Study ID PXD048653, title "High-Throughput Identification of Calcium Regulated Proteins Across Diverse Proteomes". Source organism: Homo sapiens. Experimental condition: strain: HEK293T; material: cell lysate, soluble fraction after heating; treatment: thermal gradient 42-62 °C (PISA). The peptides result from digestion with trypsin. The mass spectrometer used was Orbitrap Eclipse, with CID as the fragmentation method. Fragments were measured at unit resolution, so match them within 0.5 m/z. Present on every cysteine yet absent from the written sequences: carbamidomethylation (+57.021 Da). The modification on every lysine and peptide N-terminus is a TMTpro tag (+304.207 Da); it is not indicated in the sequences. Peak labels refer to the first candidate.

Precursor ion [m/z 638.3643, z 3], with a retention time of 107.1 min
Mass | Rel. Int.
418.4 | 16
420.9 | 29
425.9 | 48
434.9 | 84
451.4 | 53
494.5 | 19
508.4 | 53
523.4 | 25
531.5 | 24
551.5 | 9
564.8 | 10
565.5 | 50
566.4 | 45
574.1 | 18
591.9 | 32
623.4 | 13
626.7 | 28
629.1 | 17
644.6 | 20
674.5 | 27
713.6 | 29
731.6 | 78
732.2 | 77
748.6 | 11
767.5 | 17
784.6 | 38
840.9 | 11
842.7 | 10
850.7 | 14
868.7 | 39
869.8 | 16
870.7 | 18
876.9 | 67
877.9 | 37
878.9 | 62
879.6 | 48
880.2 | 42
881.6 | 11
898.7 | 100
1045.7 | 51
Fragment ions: y4 (898.7), b5++ (434.9), b4 (731.6), b9++ (732.2), y1 (451.4), b6++ (508.4), y5 (1045.7), b7++ (565.5), b5 (868.7), y3 (784.6), y6++ (591.9), b4-H2O (713.6), b3-H2O or y7-H2O++ (626.7), b8++ (674.5), y5++ (523.4), b2 (531.5), b3 (644.6), y3-NH3 (767.5), b1 (418.4), b5 isotope (869.8), b5-H2O (850.7), y4-NH3 (881.6), y9++ (748.6)
First choice: ILLSHFNW[Dioxidation]DK, highly likely, 90%
Mods: dioxidation on W8
Monoisotopic mass: 1912.0704 Da
Mass error: +0.4 ppm
Matched intensity: 64%
Bond coverage: 9 of 9
Precursor neutral mass: 1912.071 Da